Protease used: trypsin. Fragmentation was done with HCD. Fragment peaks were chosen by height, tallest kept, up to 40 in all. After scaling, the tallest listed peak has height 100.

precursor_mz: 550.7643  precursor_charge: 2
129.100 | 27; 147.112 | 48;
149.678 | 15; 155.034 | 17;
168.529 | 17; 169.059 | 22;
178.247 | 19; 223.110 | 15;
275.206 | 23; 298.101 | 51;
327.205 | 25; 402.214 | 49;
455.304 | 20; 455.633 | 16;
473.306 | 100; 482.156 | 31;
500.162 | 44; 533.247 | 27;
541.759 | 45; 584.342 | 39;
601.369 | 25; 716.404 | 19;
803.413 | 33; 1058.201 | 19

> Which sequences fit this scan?
- (pyro)-QGESDQPTKK: 0.99

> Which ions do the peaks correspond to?
y1 147.112, y2 275.206, y4 473.306, y5 601.369, y7 803.413, y7++ 402.214, b2 169.059, b3 298.101, b5 500.162, y1-H2O 129.100, y5-NH3 584.342, b5-H2O 482.156, p-H2O++ 541.759

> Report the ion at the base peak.
The peak at m/z 473.306 is y4: the last 4 residues (PTKK), charge 1+.

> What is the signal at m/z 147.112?
Ion: y1. m/z: 147.112. Corresponds to the last residue (K), charge 1+.

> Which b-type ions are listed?
b2, b3 and b5.

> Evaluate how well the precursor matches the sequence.
Referenced to the computed m/z of 550.7646, the error is -0.5 ppm.